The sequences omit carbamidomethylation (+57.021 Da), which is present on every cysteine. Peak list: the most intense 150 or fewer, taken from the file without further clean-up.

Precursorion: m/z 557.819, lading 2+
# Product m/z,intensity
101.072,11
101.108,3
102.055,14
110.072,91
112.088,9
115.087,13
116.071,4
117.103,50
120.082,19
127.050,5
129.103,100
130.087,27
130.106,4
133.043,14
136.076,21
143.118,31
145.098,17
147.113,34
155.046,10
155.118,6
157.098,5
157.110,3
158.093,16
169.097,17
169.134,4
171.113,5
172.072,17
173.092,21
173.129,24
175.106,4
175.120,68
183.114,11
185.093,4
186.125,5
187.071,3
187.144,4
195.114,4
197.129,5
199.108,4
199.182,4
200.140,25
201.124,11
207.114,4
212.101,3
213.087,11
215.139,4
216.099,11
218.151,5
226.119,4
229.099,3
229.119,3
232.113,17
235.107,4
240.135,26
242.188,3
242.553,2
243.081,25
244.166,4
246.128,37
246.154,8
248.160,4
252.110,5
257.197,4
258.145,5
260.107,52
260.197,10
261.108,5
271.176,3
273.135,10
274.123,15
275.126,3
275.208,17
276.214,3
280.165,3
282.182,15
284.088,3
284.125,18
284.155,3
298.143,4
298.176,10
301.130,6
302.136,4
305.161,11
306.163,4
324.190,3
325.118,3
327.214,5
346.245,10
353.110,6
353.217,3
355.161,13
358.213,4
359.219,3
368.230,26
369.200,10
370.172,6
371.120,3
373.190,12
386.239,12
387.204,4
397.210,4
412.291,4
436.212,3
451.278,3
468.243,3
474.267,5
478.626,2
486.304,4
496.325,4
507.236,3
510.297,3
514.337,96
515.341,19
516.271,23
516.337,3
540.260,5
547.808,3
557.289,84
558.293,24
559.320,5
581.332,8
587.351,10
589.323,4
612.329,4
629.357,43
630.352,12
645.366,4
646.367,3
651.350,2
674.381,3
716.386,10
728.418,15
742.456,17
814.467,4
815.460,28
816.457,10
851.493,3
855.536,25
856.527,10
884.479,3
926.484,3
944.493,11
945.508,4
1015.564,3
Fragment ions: 147.113: y1 | 275.208: y2 | 346.245: y3 | 514.337: y5 | 629.357: y6 | 742.456: y7 | 855.536: y8 | 1015.564: y9 | 260.107: b2 | 373.190: b3 | 129.103: y1-H2O | 130.087: y1-NH3 | 257.197: y2-H2O | 612.329: y6-NH3 | 232.113: a2 | 240.135: internal PAA | 271.176: internal AAK | 284.125: internal DPA | 355.161: internal DPAA | 368.230: internal PAAK | 387.204: internal CLL | 397.210: internal LDPA | 101.108: immonium K | 133.043: immonium C(cam) | 130.106: y1-H2O M+1 | 261.108: b2 M+1 | 276.214: y2 M+1 | 515.341: y5 M+1
Sequence: VCLLDPAAKK
Estimated confidence: 0.99
Elemental formula: C49H87N13O14S
Theoretical neutral mass: 1113.6216 Da
Explained intensity: 34%
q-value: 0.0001
Source protein: DUF431 domain-containing protein (NCU04317, Q1K721)
Taxon: Neurospora crassa

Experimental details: The biological material was derived from Neurospora crassa. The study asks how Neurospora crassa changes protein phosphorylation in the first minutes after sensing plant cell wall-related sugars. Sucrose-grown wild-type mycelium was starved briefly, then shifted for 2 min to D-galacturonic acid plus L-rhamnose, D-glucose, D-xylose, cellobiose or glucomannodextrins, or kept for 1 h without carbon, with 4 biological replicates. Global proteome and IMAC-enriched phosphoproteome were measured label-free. Peptides were produced with trypsin as the protease. MS used: Q Exactive.